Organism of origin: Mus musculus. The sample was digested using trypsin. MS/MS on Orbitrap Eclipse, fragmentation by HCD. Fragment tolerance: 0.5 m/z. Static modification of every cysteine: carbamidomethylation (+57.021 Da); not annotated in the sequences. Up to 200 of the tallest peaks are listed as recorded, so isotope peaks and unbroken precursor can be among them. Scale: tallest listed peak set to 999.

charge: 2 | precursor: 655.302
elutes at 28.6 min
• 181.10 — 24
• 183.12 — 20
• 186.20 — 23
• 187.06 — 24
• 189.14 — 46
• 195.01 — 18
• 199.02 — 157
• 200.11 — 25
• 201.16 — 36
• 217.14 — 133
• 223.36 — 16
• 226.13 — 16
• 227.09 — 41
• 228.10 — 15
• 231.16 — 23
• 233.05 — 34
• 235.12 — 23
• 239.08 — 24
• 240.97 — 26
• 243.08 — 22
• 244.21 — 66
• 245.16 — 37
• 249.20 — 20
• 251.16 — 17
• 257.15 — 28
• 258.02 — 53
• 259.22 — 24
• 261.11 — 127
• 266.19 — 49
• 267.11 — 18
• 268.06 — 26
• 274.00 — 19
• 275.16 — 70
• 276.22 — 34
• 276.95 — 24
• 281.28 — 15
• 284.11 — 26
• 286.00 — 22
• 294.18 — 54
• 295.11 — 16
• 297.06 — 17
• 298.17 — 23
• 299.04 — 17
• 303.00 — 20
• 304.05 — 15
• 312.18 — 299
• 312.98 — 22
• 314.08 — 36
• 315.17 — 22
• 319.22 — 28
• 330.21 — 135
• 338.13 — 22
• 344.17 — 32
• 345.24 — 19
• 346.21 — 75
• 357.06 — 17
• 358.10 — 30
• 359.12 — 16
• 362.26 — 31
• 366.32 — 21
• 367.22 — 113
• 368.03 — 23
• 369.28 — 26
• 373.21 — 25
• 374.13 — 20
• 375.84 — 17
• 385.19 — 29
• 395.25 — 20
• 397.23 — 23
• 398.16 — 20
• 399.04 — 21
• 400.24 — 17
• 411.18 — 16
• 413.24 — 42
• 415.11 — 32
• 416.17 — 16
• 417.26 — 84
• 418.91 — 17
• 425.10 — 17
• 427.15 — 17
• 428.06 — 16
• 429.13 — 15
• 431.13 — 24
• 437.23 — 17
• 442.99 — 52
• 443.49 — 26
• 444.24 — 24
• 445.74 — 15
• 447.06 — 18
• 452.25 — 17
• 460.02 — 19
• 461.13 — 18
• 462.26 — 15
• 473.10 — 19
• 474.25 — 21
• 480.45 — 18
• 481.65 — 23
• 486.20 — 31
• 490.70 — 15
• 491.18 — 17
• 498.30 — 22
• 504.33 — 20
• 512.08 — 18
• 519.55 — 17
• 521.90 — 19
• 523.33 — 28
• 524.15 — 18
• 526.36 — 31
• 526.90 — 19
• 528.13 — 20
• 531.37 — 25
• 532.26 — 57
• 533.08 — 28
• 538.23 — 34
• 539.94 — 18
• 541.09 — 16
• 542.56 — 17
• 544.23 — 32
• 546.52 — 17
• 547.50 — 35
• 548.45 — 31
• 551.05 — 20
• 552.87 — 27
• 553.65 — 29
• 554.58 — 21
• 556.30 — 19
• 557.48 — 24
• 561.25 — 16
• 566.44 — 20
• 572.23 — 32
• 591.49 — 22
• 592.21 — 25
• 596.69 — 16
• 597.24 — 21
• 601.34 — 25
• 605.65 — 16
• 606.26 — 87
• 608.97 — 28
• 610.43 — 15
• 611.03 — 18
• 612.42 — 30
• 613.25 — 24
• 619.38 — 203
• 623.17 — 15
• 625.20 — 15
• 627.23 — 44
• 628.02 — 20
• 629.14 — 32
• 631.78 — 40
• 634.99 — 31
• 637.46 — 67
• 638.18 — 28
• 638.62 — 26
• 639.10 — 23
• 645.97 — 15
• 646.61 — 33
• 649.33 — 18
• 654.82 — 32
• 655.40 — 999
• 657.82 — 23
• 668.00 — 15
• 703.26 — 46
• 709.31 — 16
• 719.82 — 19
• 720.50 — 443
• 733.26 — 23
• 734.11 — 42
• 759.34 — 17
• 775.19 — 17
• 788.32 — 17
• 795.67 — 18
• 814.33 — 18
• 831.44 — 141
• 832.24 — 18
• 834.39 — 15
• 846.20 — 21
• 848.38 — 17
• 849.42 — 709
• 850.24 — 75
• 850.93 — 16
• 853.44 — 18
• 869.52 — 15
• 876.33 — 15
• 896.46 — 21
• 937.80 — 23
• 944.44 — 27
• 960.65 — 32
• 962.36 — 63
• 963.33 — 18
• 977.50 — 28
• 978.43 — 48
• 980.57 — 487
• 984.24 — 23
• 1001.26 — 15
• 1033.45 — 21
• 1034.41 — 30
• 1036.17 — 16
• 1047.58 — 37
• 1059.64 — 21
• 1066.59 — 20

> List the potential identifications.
{"ESLMETSDAAQK": "99%"}

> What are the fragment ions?
189.14 -> a2 | 199.02 -> b2-H2O | 217.14 -> b2 | 275.16 -> y2 | 312.18 -> b3-H2O | 330.21 -> b3 | 346.21 -> y3 | 417.26 -> y4 | 532.26 -> y5 | 572.23 -> b5-H2O | 619.38 -> y6 | 720.50 -> y7 | 831.44 -> y8-H2O | 832.24 -> y8-H2O iso1 | 849.42 -> y8 | 850.24 -> y8 iso1 | 962.36 -> y9-H2O | 963.33 -> y9-H2O iso1 | 980.57 -> y9

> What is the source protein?
DNA mismatch repair protein Mlh1 (Mlh1, Q9JK91), residues 452 to 463.

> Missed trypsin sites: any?
No.